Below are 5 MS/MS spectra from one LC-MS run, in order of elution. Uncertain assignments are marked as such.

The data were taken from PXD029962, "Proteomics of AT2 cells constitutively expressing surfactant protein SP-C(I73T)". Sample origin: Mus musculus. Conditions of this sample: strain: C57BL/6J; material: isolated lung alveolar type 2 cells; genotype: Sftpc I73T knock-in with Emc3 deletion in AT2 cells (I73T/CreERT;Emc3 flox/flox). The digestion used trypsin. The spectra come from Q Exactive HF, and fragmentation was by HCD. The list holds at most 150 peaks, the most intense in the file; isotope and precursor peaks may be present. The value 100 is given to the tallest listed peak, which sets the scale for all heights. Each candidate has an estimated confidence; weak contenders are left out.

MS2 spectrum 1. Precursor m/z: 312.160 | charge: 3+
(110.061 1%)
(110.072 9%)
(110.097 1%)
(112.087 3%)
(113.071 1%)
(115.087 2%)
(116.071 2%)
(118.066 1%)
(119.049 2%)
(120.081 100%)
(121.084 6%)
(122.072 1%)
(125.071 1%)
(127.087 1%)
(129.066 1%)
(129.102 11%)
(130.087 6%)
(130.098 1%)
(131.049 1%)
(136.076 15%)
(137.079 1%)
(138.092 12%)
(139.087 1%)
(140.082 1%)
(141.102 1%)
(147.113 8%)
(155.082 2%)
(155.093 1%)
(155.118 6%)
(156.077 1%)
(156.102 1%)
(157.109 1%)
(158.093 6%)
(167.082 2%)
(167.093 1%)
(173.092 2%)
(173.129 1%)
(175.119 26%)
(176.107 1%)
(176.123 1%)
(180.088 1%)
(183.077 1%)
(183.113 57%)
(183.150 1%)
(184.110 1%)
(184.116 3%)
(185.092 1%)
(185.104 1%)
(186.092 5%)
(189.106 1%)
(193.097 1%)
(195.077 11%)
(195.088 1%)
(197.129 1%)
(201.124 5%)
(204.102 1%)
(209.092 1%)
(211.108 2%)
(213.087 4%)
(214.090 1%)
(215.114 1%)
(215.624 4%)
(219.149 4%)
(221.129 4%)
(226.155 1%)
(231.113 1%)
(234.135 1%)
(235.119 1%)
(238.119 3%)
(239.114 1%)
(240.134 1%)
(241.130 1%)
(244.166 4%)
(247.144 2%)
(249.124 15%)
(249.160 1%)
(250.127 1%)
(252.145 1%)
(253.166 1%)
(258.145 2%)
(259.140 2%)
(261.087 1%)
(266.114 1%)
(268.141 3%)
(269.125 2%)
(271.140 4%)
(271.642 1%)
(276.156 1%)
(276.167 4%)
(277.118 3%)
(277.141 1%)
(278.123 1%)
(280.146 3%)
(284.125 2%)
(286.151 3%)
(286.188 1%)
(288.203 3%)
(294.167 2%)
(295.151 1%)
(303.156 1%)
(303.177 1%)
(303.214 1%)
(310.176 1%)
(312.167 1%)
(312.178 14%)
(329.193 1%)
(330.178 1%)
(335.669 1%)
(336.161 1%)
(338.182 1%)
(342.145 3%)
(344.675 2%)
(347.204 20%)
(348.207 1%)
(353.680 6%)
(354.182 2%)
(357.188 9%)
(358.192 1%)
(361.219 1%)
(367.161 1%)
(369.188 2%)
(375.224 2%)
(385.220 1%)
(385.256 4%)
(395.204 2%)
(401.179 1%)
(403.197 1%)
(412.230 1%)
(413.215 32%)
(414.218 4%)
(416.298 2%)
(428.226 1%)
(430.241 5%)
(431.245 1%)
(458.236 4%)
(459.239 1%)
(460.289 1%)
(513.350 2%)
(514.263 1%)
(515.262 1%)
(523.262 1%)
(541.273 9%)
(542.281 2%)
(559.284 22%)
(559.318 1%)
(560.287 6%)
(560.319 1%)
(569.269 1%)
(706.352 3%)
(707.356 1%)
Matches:
1) EVFET(-18.01)ATR [90%]
Modified residues: dehydration on T5
Calculated mass: 933.4556 Da
Bond coverage: 6 of 7
From protein: Rho-related GTP-binding protein RhoB (Rhob, P62746)
Neutral mass: 933.458 Da
Ions assigned: 175.119 y1, 276.167 y2, 347.204 y3, 430.241 y4, 215.624 y4 2+, 559.284 y5, 280.146 y5 2+, 706.352 y6, 353.680 y6 2+, 157.109 y1-H2O, 158.093 y1-NH3, 259.140 y2-NH3, 329.193 y3-H2O, 330.178 y3-NH3, 412.230 y4-H2O, 413.215 y4-NH3, 541.273 y5-H2O, 271.140 y5-H2O 2+, 344.675 y6-H2O 2+, 211.108 b2-H2O, 201.124 a2, 127.087 int T(-18.01)A-CO, 155.082 int T(-18.01)A, 173.092 int AT, 185.092 int ET(-18.01)-CO, 195.077 int ET(-18.01)-H2O, 213.087 int ET(-18.01), 219.149 int VF-CO, 247.144 int VF, 249.124 int FE-CO, 266.114 int ET(-18.01)A-H2O, 277.118 int FE, 284.125 int ET(-18.01)A, 112.087 Imm-R-NH3, 120.081 Imm-F, 121.084 Imm-F iso1, 176.123 y1 iso1, 214.090 int ET(-18.01) iso1, 250.127 int FE-CO iso1, 271.642 y5-H2O 2+ iso1, 278.123 int FE iso1, 348.207 y3 iso1, 354.182 y6 2+ iso1, 414.218 y4-NH3 iso1, 431.245 y4 iso1, 542.281 y5-H2O iso1, 560.287 y5 iso1, 707.356 y6 iso1

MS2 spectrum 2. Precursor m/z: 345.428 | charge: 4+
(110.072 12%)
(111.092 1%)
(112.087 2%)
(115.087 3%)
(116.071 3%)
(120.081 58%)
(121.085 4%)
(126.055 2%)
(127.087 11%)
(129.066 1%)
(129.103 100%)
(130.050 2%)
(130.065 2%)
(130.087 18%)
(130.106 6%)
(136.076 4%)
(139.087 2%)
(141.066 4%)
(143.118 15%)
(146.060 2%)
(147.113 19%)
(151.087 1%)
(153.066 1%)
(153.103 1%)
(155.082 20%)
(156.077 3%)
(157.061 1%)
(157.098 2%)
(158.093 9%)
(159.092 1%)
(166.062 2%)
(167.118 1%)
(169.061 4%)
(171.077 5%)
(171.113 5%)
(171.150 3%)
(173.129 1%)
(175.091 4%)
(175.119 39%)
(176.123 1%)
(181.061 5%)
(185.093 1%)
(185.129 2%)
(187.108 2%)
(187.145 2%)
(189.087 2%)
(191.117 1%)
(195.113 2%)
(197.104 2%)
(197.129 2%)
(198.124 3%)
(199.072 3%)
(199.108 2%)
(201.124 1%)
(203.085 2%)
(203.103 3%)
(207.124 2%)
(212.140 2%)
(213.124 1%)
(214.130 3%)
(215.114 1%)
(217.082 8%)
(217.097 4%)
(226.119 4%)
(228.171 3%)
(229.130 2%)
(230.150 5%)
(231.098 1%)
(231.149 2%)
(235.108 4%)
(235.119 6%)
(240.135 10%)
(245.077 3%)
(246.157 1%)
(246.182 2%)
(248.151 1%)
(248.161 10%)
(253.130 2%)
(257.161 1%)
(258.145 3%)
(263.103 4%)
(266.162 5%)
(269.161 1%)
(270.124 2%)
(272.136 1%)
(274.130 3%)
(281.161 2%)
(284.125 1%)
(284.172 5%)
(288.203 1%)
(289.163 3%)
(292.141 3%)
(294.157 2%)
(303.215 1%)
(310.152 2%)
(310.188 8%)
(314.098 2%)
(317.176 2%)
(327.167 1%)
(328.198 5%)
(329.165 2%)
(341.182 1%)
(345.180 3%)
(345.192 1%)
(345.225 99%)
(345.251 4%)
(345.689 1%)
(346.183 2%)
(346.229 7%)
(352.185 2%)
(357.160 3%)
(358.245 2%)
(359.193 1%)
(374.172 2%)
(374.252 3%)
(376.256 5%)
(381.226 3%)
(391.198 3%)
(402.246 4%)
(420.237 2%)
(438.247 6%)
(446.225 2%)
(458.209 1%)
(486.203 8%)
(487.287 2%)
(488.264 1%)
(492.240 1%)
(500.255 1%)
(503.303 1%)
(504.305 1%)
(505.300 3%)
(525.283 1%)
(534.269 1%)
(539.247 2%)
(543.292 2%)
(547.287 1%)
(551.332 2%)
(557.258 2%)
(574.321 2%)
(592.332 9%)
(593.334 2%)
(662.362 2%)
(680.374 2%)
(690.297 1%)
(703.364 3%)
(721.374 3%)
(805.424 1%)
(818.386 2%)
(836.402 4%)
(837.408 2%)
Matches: no reliable match
Neutral mass: 1377.683 Da

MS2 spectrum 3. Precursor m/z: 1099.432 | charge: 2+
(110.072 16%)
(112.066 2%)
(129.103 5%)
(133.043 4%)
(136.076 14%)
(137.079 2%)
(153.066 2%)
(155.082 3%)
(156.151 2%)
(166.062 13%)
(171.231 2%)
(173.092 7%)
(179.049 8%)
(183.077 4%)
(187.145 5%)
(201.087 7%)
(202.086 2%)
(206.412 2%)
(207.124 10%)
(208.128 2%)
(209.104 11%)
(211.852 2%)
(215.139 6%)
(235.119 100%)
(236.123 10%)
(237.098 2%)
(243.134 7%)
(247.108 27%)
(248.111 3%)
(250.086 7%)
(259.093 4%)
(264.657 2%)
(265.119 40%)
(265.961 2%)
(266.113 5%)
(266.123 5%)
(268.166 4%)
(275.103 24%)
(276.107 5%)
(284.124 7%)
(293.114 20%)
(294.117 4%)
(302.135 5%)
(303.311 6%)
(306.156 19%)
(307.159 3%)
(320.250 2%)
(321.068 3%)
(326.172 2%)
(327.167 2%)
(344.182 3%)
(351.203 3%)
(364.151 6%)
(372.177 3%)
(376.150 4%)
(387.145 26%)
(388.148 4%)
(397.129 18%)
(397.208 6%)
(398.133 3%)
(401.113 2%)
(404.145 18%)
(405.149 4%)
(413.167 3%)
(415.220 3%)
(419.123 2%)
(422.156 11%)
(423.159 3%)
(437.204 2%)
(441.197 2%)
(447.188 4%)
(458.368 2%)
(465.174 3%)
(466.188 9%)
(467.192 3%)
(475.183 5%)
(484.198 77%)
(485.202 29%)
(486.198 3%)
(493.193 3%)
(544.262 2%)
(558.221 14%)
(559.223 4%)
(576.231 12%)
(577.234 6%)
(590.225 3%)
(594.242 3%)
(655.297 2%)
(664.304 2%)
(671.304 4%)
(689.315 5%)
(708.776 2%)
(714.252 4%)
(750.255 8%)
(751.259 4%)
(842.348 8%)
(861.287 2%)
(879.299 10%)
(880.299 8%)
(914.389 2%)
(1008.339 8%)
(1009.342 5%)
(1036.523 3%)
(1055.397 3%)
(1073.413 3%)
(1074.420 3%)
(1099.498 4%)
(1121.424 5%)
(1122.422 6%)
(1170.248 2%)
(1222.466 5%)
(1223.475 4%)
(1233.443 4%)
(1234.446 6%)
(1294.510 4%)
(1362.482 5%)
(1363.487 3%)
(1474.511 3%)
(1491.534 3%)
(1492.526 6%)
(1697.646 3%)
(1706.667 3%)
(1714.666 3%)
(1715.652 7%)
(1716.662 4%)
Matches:
1) EYEATLEEC(+57.02)C(+57.02)AKDDPHAC(+57.02) [99%]
Modified residues: carbamidomethylation on C9, carbamidomethylation on C10 and carbamidomethylation on C18
Calculated mass: 2196.8398 Da
Bond coverage: 14 of 17
From protein: Albumin (ALB, P02769)
Neutral mass: 2196.849 Da
Ions assigned: 179.049 y1, 250.086 y2, 387.145 y3, 484.198 y4, 714.252 y6, 842.348 y7, 1073.413 y9, 1233.443 y10, 1362.482 y11, 1491.534 y12, 293.114 b2, 422.156 b3, 493.193 b4, 594.242 b5, 1714.666 b14, 466.188 y4-H2O, 1055.397 y9-H2O, 1474.511 y12-NH3, 275.103 b2-H2O, 404.145 b3-H2O, 475.183 b4-H2O, 576.231 b5-H2O, 689.315 b6-H2O, 1697.646 b14-NH3, 265.119 a2, 155.082 int AT-H2O, 173.092 int AT, 183.077 int EA-H2O, 187.145 int TL-CO, 201.087 int EA, 207.124 int PH-CO, 209.104 int HA, 215.139 int TL, 235.119 int PH, 243.134 int LE, 259.093 int EE, 284.124 int EAT-H2O, 302.135 int EAT, 306.156 int PHA, 321.068 int C(+57.02)C(+57.02), 326.172 int TLE-H2O, 344.182 int TLE, 364.151 int YEA, 372.177 int LEE, 401.113 int EEC(+57.02)-H2O, 415.220 int EATL, 419.123 int EEC(+57.02), 465.174 int DDPH, 110.072 Imm-H, 133.043 Imm-C(cam), 136.076 Imm-Y, 137.079 Imm-Y iso1, 208.128 int PH-CO iso1, 236.123 int PH iso1, 266.123 a2 iso1, 276.107 b2-H2O iso1, 294.117 b2 iso1, 307.159 int PHA iso1, 388.148 y3 iso1, 405.149 b3-H2O iso1, 423.159 b3 iso1, 467.192 y4-H2O iso1, 485.202 y4 iso1, 577.234 b5-H2O iso1, 1074.420 y9 iso1, 1234.446 y10 iso1, 1363.487 y11 iso1

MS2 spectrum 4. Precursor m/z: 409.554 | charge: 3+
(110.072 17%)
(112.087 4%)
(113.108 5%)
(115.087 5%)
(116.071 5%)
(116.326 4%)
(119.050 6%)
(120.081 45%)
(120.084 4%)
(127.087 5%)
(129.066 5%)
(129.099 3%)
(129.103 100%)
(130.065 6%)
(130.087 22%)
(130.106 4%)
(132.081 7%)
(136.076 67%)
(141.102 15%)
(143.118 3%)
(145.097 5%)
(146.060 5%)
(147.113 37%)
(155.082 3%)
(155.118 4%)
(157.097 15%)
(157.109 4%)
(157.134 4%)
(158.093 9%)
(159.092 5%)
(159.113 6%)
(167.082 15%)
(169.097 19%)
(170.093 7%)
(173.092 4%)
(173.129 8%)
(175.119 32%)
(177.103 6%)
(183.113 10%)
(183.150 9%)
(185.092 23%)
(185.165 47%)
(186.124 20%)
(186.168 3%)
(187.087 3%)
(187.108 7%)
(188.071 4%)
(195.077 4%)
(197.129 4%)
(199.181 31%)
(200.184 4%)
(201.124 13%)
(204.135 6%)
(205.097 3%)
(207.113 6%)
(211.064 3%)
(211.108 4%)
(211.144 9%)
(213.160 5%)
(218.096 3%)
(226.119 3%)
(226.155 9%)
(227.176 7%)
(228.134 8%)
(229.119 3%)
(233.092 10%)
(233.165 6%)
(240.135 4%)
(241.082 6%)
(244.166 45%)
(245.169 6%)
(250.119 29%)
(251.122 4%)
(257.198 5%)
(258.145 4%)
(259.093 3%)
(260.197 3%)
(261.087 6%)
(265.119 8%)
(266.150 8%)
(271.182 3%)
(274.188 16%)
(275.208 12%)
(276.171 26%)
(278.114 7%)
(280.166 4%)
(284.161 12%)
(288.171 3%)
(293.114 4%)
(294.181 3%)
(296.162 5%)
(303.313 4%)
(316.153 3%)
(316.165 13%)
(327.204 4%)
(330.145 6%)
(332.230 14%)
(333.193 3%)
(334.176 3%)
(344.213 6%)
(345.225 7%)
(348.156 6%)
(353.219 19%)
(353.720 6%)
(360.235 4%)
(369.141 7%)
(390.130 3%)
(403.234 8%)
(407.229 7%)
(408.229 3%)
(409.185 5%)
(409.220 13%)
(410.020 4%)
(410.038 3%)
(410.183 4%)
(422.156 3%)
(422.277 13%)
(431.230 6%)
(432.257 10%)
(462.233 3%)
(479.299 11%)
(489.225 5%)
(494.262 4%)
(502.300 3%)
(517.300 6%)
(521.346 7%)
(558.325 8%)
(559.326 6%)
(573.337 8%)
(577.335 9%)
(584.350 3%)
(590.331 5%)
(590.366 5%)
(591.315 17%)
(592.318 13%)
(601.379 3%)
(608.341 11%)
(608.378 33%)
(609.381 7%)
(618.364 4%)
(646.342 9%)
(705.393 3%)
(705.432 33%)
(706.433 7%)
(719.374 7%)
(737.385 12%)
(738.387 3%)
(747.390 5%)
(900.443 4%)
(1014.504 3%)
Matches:
1) VINYEE(+57.02)FKK [50%]
2) VINYEEFK(+57.02)K [25%]
Neutral mass: 1225.640 Da
Ions assigned for the leading candidate: 147.113 y1, 275.208 y2, 422.277 y3, 608.341 y4, 737.385 y5, 900.443 y6, 213.160 b2, 327.204 b3, 129.103 y1-H2O, 130.087 y1-NH3, 257.198 y2-H2O, 590.331 y4-H2O, 591.315 y4-NH3, 296.162 y4-NH3 2+, 719.374 y5-H2O, 185.165 a2, 462.233 int E(+57.02)FK, 120.081 Imm-F, 136.076 Imm-Y, 130.106 y1-H2O iso1, 186.168 a2 iso1, 738.387 y5 iso1

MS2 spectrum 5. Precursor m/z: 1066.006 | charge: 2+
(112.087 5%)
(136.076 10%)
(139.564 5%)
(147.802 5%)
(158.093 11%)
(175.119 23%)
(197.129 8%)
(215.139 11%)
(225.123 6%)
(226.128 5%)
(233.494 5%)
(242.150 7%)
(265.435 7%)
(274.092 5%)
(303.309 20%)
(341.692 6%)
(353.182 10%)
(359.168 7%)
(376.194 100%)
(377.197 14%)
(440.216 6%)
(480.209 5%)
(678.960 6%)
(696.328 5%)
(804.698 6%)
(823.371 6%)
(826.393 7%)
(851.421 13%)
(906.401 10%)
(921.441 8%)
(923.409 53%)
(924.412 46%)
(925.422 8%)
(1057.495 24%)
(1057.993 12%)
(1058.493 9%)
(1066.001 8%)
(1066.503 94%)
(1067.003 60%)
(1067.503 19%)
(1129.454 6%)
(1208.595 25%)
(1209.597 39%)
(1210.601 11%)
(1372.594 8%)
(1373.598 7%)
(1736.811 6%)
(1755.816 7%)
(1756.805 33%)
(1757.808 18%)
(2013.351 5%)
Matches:
1) ELQSQISDTSVVLSMDNSR with a sodium ion in place of a proton (+21.982 Da); the site is not settled [35%]
Neutral mass: 2129.997 Da
Ions assigned: 175.119 y1, 376.194 y3, 921.441 y8, 1208.595 y11, 826.393 y15 2+, 480.209 b4, 923.409 b8, 1755.816 b16, 158.093 y1-NH3, 359.168 y3-NH3, 1057.495 parent-NH3 2+, 1066.001 parent 2+, 242.150 int LQ, 112.087 Imm-R-NH3, 377.197 y3 iso1, 924.412 b8 iso1, 925.422 b8 iso2, 1057.993 parent-NH3 2+ iso1, 1058.493 parent-NH3 2+ iso2